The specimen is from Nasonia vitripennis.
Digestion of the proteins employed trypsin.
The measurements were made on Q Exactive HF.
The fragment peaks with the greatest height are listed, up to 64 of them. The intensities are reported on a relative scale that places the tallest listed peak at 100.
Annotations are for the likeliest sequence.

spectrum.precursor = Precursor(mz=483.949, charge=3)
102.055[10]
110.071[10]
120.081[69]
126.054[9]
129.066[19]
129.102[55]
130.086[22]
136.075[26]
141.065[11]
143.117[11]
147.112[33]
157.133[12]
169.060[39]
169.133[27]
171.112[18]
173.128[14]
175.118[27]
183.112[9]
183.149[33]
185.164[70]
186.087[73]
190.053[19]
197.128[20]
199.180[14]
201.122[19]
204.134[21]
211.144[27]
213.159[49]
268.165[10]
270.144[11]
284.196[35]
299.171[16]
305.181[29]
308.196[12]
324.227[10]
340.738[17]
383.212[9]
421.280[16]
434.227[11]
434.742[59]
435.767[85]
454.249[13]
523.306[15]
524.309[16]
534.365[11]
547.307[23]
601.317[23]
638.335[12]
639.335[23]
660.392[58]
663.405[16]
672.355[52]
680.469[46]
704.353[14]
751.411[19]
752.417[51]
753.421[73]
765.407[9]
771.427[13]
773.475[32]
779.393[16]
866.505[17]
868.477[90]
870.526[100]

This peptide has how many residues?
It contains 14 residues.

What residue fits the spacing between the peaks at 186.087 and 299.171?
The gap equals 113.084 and corresponds to leucine or isoleucine (L/I), which has a residue mass of 113.084.

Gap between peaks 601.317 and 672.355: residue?
The gap is 71.038, which matches alanine (A), residue mass 71.037.

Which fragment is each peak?
y1 +R 175.118 | y3 +AH 383.212 | y4 +A 454.249 | y5 +F 601.317 | y6 +A 672.355 | y7 +V 771.427 | y8 +P 868.477 | y8 2+ 434.742 | b2 +GQ 186.087 | b3 +L 299.171 | b2-NH3 169.060 | PVA internal 268.165 | LVA internal 284.196 | immonium H 110.071 | immonium F 120.081

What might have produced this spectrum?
{"GQLVALPVAFAAHR": "very strong, 99%"}

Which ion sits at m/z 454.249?
m/z 454.249, ion y4, the last 4 residues (AAHR), charge 1+.